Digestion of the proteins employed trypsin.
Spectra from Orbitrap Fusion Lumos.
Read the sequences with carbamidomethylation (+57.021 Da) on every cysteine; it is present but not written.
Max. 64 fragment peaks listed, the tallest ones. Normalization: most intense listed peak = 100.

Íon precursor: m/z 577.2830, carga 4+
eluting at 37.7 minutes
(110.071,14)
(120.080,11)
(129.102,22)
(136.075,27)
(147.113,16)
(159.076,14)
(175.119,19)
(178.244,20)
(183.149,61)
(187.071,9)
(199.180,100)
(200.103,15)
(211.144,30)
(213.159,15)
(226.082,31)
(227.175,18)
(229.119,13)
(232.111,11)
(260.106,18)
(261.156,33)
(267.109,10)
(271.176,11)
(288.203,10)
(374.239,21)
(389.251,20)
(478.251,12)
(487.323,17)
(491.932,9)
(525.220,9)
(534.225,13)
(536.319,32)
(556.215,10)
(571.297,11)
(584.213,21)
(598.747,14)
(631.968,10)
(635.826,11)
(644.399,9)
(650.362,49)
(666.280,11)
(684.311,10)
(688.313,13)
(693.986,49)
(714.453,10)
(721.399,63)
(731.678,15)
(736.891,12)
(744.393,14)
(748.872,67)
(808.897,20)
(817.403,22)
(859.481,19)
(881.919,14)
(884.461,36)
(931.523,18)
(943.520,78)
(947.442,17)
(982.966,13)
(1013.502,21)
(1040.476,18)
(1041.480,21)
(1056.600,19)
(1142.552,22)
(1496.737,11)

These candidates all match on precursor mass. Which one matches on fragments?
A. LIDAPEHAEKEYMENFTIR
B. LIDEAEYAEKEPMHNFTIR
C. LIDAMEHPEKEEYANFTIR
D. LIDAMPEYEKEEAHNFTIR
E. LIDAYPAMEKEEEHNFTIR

Choice C, LIDAMEHPEKEEYANFTIR. Compare the matched b and y ions: 12 for A, 10 for B, 21 for C, 13 for D and 13 for E.

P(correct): 0.99
Annotated peaks: {"175.119": "y1", "288.203": "y2", "389.251": "y3", "536.319": "y4", "650.362": "y5", "721.399": "y6", "884.461": "y7", "1013.502": "y8", "1142.552": "y9", "635.826": "y10^2", "1496.737": "y12", "748.872": "y12^2", "817.403": "y13^2", "881.919": "y14^2", "947.442": "y15^2", "631.968": "y15^3", "982.966": "y16^2", "1040.476": "y17^2", "693.986": "y17^3", "731.678": "y18^3", "227.175": "b2", "271.176": "y2-17", "199.180": "a2", "159.076": "internal DA-28", "187.071": "internal DA", "229.119": "internal ID", "267.109": "internal EH", "110.071": "Imm-H", "120.080": "Imm-F", "136.075": "Imm-Y"}